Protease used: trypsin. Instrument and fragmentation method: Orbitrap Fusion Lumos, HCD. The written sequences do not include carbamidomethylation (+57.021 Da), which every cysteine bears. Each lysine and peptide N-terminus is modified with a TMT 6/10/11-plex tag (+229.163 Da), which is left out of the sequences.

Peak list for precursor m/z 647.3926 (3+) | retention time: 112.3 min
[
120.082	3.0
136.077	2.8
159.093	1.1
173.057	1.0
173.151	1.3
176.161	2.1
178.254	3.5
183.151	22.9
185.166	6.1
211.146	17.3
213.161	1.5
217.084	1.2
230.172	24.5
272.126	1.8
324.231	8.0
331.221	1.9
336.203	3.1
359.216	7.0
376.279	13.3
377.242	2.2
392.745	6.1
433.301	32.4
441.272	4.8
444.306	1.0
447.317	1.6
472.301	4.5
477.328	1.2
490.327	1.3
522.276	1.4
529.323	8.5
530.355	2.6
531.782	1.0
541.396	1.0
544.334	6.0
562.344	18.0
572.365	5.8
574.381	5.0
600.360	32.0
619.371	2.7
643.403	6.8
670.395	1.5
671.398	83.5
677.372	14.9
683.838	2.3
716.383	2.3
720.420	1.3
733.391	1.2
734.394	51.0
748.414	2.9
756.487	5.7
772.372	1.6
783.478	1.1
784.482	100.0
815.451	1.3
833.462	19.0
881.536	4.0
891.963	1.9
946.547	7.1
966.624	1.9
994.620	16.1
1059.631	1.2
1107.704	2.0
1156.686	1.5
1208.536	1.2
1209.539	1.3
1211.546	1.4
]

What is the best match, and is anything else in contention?
ELGAALPILVGDEGK (very high, 99%)

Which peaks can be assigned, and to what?
ion	m/z
internal GD	173.057
internal LP-CO	183.151
internal LV-CO	185.166
internal LP	211.146
internal LV	213.161
whole tag	230.172
internal VGD	272.126
internal LPI	324.231
a1	331.221
b1	359.216
y1	376.279
y2	433.301
a2	444.306
b2	472.301
b3	529.323
y3-H2O	544.334
y3	562.344
a4	572.365
b4	600.360
a5	643.403
b5	671.398
y4	677.372
y5-H2O	716.383
y5	734.394
a6	756.487
b6	784.482
y6-H2O	815.451
y6	833.462
b7	881.536
y7	946.547
a8	966.624
b8	994.620
y8	1059.631
b9	1107.704
y9	1156.686

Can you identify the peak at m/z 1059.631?
That's y8 at m/z 1059.631, in other words the last 8 residues (ILVGDEGK), charge 1+.

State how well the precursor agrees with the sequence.
Theoretical m/z = 647.3871, thus error = +8.4 ppm.